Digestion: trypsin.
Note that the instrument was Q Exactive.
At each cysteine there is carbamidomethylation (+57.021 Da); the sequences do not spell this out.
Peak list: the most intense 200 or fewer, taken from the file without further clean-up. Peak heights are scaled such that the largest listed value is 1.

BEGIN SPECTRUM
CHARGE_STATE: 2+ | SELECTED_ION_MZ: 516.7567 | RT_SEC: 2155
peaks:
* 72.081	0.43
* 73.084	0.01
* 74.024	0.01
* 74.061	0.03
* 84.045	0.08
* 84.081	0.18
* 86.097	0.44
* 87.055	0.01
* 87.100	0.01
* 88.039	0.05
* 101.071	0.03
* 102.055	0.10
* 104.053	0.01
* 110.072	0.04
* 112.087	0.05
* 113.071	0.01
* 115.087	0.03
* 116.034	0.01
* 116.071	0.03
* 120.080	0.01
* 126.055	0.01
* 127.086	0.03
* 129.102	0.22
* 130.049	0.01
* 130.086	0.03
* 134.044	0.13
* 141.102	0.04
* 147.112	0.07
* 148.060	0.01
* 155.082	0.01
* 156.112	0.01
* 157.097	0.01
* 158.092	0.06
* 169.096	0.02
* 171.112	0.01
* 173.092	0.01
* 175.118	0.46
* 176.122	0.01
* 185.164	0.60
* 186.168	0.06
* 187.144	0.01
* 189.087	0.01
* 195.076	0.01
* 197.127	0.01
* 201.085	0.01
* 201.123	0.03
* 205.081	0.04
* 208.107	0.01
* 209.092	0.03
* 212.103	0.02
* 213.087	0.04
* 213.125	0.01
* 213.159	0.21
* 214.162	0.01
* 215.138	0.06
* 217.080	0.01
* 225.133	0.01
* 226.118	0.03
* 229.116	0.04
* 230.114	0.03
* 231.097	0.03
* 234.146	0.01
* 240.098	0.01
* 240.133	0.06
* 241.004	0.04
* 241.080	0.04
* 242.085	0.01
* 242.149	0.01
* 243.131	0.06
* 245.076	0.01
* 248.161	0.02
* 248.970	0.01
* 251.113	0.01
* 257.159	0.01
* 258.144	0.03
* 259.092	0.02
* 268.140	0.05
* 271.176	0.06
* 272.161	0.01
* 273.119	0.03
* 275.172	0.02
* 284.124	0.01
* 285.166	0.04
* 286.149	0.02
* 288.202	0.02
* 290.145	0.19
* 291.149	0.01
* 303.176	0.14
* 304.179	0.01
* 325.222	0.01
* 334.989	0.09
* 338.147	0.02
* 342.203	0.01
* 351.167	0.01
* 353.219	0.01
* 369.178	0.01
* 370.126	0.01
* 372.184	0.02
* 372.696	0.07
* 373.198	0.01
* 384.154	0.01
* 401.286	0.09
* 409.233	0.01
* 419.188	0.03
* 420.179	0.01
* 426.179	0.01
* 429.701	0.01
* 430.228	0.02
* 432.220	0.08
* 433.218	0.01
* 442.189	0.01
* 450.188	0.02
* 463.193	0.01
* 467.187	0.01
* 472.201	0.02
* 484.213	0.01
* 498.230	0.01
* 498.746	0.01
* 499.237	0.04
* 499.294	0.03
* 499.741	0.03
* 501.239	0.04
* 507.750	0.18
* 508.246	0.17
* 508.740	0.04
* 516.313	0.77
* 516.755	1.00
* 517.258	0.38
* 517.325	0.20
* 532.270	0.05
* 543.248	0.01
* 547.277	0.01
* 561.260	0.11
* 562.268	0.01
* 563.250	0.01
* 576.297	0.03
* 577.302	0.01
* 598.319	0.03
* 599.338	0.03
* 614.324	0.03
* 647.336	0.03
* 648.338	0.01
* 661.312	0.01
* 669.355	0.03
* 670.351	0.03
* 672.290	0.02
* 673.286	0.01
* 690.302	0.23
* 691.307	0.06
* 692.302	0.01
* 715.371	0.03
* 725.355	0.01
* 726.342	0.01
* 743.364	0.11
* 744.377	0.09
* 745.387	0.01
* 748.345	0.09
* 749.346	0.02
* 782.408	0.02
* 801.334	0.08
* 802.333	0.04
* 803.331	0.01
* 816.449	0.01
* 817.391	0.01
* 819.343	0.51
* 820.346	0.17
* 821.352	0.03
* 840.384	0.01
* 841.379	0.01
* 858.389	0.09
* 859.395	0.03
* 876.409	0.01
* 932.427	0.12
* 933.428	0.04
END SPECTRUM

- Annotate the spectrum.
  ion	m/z
y1	175.118
y2	290.145
y3	419.188
y4	532.270
y5	661.312
y6	748.345
b2	285.166
b4	501.239
b5	614.324
b6	743.364
b6^2+	372.184
b7	858.389
b7^2+	429.701
y1-NH3	158.092
y2-NH3	273.119
b2-NH3	268.140
b4-NH3	484.213
b6-H2O	725.355
b6-NH3	726.342
b7-H2O	840.384
a1	101.071
a6	715.371
p-H2O^2+	507.750
p^2+	516.755
imm. E-H2O	84.045
imm. L/I	86.097
imm. D	88.039
imm. E	102.055
imm. R-NH3	112.087
imm. L/I isotope	87.100
y1 isotope	176.122
y2 isotope	291.149
p^2+ isotope	517.258
y6 isotope	749.346
b7 isotope	859.395

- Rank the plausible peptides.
  1. QRSELEDR [99%]
Another precursor seems to contribute: VLEEEEQR, charge 2, m/z 516.25; its peaks: b2 213.159, y2 303.176, b3 342.203, y3 432.220, y4 561.260, y5 690.302, y6 819.343, y7 932.427